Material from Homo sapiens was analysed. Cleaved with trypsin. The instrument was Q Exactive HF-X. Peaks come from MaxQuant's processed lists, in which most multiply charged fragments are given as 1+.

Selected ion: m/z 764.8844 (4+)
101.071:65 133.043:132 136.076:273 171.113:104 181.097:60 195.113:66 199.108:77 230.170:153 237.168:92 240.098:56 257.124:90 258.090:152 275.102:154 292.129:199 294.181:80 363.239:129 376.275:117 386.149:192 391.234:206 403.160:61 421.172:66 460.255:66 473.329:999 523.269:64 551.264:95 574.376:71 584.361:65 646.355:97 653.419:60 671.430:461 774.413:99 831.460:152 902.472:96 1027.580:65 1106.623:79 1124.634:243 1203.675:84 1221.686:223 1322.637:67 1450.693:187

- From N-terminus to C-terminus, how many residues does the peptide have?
  Residues: 21.

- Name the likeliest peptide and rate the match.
  (+42.01)-SYQQQQC(+57.02)K(+229.16)QPC(+57.02)QPPPVC(+57.02)PTPK(+229.16), probability 99%

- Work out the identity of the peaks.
  y2	473.329
y4	671.430
immonium Y	136.076
y8	1124.634
y9	1221.686
internal PPPV	391.234
internal YQ	292.129
internal QPC(+57.02)	386.149
b9	1450.693
b2-H2O	275.102
intact tag	230.170
y5	831.460
internal PC(+57.02)	258.090
immonium C(cam)	133.043
y1	376.275
internal PT-CO	171.113
internal QQC(+57.02)K(+229.16)	774.413
internal QC(+57.02)K(+229.16)	646.355
internal PPPVC(+57.02)	551.264
y2++	237.168
internal QQ	257.124
y9-H2O	1203.675
internal PPV	294.181
y8-H2O	1106.623
internal PT	199.108
y3	574.376
b8	1322.637
b3	421.172
internal PP	195.113
y7	1027.580
immonium Q	101.071
b3-H2O	403.160
y4-H2O	653.419
internal PT-H2O	181.097

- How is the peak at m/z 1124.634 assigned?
  The signal at m/z 1124.634 corresponds to y8, namely the last 8 residues (PPVCPTPK), charge 1+.

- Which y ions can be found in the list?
  y1, y2, y3, y4, y5, y7, y8 and y9.